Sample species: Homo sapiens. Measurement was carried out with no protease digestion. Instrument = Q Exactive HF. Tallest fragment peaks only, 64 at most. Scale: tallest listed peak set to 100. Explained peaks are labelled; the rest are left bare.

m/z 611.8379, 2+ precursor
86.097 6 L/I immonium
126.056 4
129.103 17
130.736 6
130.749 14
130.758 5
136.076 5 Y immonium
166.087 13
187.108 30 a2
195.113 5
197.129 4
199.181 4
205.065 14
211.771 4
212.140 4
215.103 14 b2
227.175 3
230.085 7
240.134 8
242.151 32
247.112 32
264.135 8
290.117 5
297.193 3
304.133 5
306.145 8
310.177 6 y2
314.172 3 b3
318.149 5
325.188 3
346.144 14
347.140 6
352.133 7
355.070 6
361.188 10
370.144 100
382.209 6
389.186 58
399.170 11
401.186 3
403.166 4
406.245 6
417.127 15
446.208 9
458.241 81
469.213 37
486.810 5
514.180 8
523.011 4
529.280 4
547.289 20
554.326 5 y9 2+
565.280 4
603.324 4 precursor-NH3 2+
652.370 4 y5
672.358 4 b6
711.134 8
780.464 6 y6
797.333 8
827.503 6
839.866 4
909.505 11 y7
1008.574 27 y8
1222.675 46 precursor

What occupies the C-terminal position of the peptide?
Tyrosine, Y.

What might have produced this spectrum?
- DVVEKTIQKY (0.99)